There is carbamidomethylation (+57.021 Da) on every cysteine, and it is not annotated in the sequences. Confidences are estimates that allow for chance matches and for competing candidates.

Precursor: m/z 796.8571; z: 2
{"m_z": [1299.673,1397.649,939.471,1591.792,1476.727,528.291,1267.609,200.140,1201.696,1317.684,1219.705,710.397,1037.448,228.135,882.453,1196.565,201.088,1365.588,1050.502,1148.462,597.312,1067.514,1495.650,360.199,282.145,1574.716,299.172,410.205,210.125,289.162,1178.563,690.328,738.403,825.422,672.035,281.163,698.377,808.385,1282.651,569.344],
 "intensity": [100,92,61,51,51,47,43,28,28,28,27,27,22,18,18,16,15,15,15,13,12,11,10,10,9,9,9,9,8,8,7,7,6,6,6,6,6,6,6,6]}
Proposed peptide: QVAEQGGDLS[Phospho]PAANR
Confidence in the match: 0.99
Close rivals: none close
Calculated mass: 1591.6992 Da; Mass error: +0.3 ppm; Bonds covered: 7 of 14; Protein: Serine/threonine-protein kinase 10 (STK10, O94804); Protein positions: 429-443; Order not shown by the fragments: Q1-V2, E4-Q5, G6-D8, L9-S10, P11-A12, N14-R15
Fragment ions: 200.14: a2, 201.09: int. AE, 210.13: b2-H2O, 228.14: b2, 281.16: b3-H2O, 282.15: b3-NH3, 289.16: y2, 299.17: b3, 360.20: y3, 410.21: b4-H2O, 528.29: y5, 597.31: y6-H3PO4, 710.40: y7-H3PO4, 808.39: y7, 825.42: y8-H3PO4, 882.45: y9-H3PO4, 939.47: y10-H3PO4, 1037.45: y10, 1067.51: y11-H3PO4, 1148.46: y11-NH3, 1196.57: y12-H3PO4, 1267.61: y13-H3PO4, 1365.59: y13

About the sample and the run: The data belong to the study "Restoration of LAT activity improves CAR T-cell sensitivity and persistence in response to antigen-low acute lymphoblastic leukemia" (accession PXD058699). The sample is from Homo sapiens. The protein sample was treated with trypsin for digestion. Analysis was carried out on Q Exactive HF-X. The peak lists were processed by MaxQuant, which moves fragments of known charge to their 1+ m/z.